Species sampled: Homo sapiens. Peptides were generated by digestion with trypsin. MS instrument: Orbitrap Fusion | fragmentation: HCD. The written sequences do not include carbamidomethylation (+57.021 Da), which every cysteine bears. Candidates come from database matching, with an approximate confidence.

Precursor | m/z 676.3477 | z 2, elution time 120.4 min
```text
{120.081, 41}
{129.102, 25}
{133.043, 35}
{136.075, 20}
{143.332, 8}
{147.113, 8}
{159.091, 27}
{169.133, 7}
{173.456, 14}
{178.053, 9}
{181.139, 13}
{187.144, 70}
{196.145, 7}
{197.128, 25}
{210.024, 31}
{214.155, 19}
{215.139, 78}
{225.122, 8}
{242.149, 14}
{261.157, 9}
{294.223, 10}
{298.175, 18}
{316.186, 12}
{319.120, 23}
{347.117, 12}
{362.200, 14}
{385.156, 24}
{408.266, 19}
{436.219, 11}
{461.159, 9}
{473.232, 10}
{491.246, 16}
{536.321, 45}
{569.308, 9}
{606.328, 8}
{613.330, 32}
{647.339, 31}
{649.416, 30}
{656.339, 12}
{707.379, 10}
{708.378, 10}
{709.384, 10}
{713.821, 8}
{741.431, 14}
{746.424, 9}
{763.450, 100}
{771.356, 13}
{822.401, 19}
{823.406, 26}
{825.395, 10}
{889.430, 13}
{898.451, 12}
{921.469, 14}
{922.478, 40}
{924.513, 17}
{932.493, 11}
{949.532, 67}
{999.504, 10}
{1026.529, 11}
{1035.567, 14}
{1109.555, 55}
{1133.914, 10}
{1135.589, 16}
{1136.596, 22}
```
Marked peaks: 181.139 (y1+), 294.223 (y2+), 408.266 (y3+), 536.321 (y4+), 763.450 (y6+), 949.532 (y7+), 1109.555 (y8+), 746.424 (y6-NH3+), 225.122 (b2-H2O+), 385.156 (b3-H2O+), 215.139 (a2+), 461.159 (internal CWN), 133.043 (immonium C(cam)), 159.091 (immonium W)
Best candidate: EICWNLQNIR[Label:13C(6)]
Confidence: 99%
Competing matches: none
Modified residues: a heavy SILAC label on R10 | Calculated mass: 1350.6810 Da | Precursor error: -0.1 ppm | Cleavages seen: 7 of 9 | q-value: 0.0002 | Protein's organism: Homo sapiens | Precursor neutral mass: 1350.681 Da | Residues the ladder does not order: E1-I2, N5-L6